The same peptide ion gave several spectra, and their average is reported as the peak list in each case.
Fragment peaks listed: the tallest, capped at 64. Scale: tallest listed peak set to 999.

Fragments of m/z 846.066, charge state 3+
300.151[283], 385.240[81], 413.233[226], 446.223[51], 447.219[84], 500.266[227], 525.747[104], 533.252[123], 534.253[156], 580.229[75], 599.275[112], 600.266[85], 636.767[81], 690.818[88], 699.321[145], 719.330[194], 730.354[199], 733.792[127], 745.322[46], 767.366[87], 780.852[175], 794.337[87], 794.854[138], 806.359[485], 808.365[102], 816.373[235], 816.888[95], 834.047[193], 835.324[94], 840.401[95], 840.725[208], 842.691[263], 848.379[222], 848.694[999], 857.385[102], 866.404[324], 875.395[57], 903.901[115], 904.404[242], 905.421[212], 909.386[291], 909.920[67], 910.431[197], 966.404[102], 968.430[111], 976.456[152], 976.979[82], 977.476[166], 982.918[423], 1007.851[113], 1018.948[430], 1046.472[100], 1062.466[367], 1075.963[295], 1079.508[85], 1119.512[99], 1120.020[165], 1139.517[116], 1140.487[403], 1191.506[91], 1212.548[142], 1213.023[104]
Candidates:
- IGELSTEGN[+0.9840]HTGSIYAVSWSPDSK	99%
PTMs: deamidation on N9
Elemental formula: C110H166N28O41
Matched intensity: 51%
Residues the ladder does not order: G2-E3, N9-T11, S13-I14, P21-K24
Assigned peaks:
y7	806.359
y19++	1018.948
b11	1140.487
y20++	1062.466
y16-H2O++	866.404
b3	300.151
y17++ isotope	904.404
b16++	816.373
b5	500.266
b4	413.233
y8	905.421
b7	730.354
y6	719.330
b15++	780.852
y9 isotope	977.476
y9	976.456
b14++	699.321
y5	533.252
y10	1139.517
y17++	903.901
b12++	599.275
y18++	968.430
y23+++	808.365
b17-NH3++	857.385
b16++ isotope	816.888
b14-NH3++	690.818
a4	385.240
y16++	875.395
y4	446.223

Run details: The sample was taken from Zea mays. The fragments were produced by CID.